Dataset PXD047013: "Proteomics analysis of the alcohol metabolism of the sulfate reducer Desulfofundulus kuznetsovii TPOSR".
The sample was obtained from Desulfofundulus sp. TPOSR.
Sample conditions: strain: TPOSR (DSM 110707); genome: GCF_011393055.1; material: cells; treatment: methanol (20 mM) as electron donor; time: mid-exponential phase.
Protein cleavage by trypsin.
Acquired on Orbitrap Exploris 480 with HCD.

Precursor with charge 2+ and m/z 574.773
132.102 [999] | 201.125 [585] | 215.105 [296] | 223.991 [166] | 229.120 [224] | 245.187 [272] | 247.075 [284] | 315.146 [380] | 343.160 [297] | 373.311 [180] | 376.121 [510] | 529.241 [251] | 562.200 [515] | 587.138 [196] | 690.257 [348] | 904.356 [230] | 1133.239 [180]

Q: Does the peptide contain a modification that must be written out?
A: Nope.

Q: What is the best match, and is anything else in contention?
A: MDEWQVDIL (very high, 99%)

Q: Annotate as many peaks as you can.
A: 132.102 y1; 201.125 internal DI-CO; 215.105 internal VD; 229.120 internal DI; 245.187 y2; 247.075 b2; 315.146 internal WQ; 343.160 internal QVD; 376.121 b3; 529.241 internal WQVD; 562.200 b4; 690.257 b5; 904.356 b7

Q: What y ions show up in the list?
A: y1 and y2.

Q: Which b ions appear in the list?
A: b2, b3, b4, b5 and b7.

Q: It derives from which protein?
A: Aspartate aminotransferase (SAMN02745219_03141, A0A1M6LFM0, Desulfofundulus thermosubterraneus), residues 177 to 185.